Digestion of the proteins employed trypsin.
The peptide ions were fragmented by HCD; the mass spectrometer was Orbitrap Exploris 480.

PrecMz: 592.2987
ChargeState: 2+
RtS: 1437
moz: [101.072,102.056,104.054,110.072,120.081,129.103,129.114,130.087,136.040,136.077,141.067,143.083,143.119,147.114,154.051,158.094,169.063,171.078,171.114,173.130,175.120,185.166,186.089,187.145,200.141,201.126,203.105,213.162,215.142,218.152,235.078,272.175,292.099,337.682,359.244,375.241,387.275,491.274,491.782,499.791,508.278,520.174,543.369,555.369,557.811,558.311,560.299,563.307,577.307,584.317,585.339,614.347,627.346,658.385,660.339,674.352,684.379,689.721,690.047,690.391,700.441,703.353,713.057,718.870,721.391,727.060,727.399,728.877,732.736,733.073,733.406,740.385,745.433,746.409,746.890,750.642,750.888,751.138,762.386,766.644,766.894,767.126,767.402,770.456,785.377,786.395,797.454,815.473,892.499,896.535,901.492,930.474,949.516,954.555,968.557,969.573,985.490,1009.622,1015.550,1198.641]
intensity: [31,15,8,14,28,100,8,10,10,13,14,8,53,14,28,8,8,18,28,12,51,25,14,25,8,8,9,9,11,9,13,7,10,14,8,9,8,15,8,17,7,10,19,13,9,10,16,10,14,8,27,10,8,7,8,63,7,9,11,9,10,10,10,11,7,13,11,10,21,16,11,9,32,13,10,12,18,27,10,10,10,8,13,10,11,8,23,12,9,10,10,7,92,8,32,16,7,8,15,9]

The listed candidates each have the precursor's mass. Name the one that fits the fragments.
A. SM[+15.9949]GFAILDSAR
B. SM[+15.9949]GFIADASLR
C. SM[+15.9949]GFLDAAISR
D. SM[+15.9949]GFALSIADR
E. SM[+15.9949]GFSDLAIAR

Best fit: E

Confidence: secure
Peak annotations: 104.054: immonium M, 120.081: immonium F, 129.114: immonium R, 158.094: y1-NH3, 171.078: b2-CH4SO, 175.120: y1, 235.078: b2, 292.099: b3, 359.244: y3, 543.369: y5, 560.299: p-CH4SO(2+), 658.385: y6, 745.433: y7, 892.499: y8, 949.516: y9